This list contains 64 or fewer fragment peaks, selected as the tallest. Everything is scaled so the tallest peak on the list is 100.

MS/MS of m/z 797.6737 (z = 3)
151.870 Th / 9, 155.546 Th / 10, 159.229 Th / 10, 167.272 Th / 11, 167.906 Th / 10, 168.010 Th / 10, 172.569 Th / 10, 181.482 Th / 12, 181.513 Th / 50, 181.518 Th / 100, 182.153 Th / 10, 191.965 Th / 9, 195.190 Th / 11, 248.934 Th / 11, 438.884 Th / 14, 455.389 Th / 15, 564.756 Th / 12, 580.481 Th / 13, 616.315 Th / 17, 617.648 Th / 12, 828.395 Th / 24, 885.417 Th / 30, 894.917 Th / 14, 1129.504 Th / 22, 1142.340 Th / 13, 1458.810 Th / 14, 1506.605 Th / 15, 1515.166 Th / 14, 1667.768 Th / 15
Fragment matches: 616.315 (y5) | 828.395 (y7 +PD) | 885.417 (y8 +G) | 564.756 (y11++ +GGE) | 1506.605 (b15)
Peptide call: NFDRTDAEGGAEGGEGPDGQQQR
How sure: low, 60%
Close rivals: other [low, 40%]

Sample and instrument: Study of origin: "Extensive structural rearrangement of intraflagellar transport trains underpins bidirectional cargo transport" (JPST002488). Origin (species): Chlamydomonas reinhardtii. Recorded for this sample: strain: CC-4422 (dhc1b-3, mt+); genotype: dhc1b-3 temperature-sensitive dynein-2 heavy chain mutant; material: cilia; treatment: 34 °C for 10 hours, in situ DSSO cross-linking; medium: Tris-acetate-phosphate (TAP); extract: DSSO cross-linked peptides, size exclusion chromatography fraction; fraction: SEC C4. Digestion of the proteins employed trypsin. The spectra were recorded on Orbitrap Eclipse.